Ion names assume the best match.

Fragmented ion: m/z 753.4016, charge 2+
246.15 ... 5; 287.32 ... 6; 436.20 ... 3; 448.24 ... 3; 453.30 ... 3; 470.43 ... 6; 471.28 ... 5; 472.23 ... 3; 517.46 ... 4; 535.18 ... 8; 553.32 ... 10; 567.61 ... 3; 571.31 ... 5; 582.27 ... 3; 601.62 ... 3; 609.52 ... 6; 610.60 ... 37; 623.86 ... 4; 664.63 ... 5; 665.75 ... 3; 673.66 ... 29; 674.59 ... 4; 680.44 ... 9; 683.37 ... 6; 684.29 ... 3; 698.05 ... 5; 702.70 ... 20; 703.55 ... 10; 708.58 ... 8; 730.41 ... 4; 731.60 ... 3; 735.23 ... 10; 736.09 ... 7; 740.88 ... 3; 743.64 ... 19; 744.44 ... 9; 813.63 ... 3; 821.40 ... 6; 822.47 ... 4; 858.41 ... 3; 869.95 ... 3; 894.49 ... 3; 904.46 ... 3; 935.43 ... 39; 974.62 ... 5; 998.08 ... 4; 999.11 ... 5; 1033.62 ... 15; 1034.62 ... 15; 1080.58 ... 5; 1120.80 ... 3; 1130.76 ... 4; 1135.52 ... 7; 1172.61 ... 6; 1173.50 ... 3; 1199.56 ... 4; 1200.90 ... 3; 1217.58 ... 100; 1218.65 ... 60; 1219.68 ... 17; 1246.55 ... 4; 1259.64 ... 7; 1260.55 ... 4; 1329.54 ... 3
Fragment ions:
y5	680.44
y8	935.43
y9	1034.62
y10	1135.52
y13²⁺	702.70
b5	472.23
b6	571.31
b12	1217.58
y7-NH3	821.40
b6-H2O	553.32
b12-H2O	1199.56
b12 isotope	1218.65
First choice: TVGLTVPSAYLDNR
How sure: 99%
Molecular formula: C66H108N18O22 | Calculated monoisotopic mass: 1504.7886 Da | Share of listed intensity explained: 46% | Bonds covered: 6 of 13 | Measured neutral mass: 1504.789 Da

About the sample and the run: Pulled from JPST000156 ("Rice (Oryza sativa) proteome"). This sample is of Oryza sativa origin. Sample conditions: material: undifferentiated cultured cells; extract: tryptic digest. Cleavage enzyme: trypsin. Mass spectrometer used: LTQ Orbitrap. The fragment scans are low resolution (about ±0.5 m/z).